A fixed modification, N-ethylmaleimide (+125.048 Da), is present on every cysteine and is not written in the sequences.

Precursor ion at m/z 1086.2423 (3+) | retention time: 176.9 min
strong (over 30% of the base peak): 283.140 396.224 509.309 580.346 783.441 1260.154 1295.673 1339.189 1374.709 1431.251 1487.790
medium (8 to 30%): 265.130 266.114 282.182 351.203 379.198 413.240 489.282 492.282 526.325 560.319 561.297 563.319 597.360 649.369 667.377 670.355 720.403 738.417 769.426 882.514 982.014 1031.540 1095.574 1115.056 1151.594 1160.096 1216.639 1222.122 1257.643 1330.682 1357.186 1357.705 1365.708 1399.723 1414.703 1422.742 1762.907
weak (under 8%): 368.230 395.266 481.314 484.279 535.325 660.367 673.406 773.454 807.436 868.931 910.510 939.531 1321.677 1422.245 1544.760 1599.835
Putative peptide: NPALIASASLEGAVSIYSLHGGTHHLVQTANK (very high)
Chemical formula: C143H230N42O45 | Monoisotopic mass: 3255.7000 Da | Backbone bonds with an ion: 18 of 31 | Observed mass: 3255.705 Da
Interpreted peaks:
y5 561.30
y6 660.37
y7 773.45
y8 910.51
y13 1399.72
y15 1599.84
y16 1762.91
y18^2 982.01
y19^2 1031.54
y21^2 1095.57
y22^2 1160.10
y23^2 1216.64
y24^2 1260.15
y25^2 1295.67
y26^2 1339.19
y27^2 1374.71
y28^2 1431.25
y29^2 1487.79
b3 283.14
b4 396.22
b5 509.31
b6 580.35
b7 667.38
b8 738.42
y26-NH3^2 1330.68
y27-H2O^2 1365.71
y28-H2O^2 1422.25
y28-NH3^2 1422.74
b3-H2O 265.13
b3-NH3 266.11
b4-NH3 379.20
b5-NH3 492.28
b6-NH3 563.32
b7-H2O 649.37
b8-H2O 720.40
b9-H2O 807.44
a4 368.23
a5 481.31
internal PAL 282.18
internal PALI 395.27

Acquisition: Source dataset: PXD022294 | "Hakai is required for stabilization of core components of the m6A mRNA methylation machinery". In terms of species, the sample is from Drosophila melanogaster. Recorded for this sample: strain: S2R+; material: cells; genotype: control knockdown (lacZ dsRNA). The peptides come from proteins digested with trypsin. Peptides were fragmented with HCD and the spectra were recorded on Q Exactive Plus.